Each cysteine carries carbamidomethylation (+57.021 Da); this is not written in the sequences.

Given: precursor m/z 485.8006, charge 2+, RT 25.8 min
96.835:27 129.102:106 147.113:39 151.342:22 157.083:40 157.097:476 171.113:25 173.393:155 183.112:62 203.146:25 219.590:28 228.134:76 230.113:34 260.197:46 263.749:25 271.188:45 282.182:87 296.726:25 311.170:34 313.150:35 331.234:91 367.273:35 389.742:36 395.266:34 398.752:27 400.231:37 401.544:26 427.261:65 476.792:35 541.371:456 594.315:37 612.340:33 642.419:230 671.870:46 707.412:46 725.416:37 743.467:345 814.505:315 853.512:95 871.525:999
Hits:
#1 VGATTPLALK 0.99
PTMs: none
Chemical formula: C44H79N11O13
Monoisotopic mass: 969.5859 Da
Error: +0.8 ppm
Intensity explained: 82%
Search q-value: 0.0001
Protein's organism: Ferrimicrobium acidiphilum
Observed mass: 969.587 Da
Residues whose order the peaks leave open: P6-L7
Peak annotations: 147.113 -> y1; 260.197 -> y2; 331.234 -> y3; 541.371 -> y5; 271.188 -> y5 2+; 642.419 -> y6; 743.467 -> y7; 814.505 -> y8; 871.525 -> y9; 157.097 -> b2; 228.134 -> b3; 398.752 -> y8-H2O 2+; 853.512 -> y9-H2O; 427.261 -> y9-H2O 2+; 311.170 -> b4-H2O; 129.102 -> a2; 476.792 -> precursor-H2O 2+; 230.113 -> int(GAT); 282.182 -> int(PLA); 395.266 -> int(PLAL)

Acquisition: Taxonomy: Ferrimicrobium acidiphilum DSM 19497. The sample: run type: fraction series; strain: DSM 19497; material: cells; fraction: basic reverse phase fraction 09. The proteins underwent trypsin digestion. The spectra come from Orbitrap Fusion, and fragmentation was by HCD.